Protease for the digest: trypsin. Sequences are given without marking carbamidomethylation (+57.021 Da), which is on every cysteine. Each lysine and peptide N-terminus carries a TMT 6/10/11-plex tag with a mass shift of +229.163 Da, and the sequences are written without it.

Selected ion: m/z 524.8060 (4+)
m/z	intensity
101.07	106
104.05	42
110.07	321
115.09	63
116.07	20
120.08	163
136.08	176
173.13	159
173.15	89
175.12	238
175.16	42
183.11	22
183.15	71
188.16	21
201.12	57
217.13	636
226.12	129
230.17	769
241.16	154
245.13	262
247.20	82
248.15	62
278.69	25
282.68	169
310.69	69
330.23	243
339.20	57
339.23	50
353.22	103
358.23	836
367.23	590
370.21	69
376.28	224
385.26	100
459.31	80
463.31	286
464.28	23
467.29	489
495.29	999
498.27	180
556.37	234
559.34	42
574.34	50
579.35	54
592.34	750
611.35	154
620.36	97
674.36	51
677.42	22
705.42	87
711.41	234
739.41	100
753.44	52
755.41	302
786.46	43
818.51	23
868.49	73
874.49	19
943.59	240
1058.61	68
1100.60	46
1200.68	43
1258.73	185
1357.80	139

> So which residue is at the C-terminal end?
R = arginine.

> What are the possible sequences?
  QHPFVTVDSNKPIR | 99%

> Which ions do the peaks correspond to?
175.12: y1
385.26: y3
943.59: y6
1058.61: y7
579.35: y8++
1258.73: y9
1357.80: y10
358.23: b1
495.29: b2
248.15: b2++
592.34: b3
739.41: b4
370.21: b4++
330.23: a1
467.29: a2
711.41: a4
173.13: int(VT-CO)
183.11: int(VT-H2O)
201.12: int(VT)
217.13: int(PF-CO)
245.13: int(PF)
559.34: int(SNK)
674.36: int(DSNK)
101.07: imm(Q)
110.07: imm(H)
120.08: imm(F)
230.17: whole tag

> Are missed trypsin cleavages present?
Count: 0.

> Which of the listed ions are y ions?
y1, y3, y6, y7, y8, y9 and y10.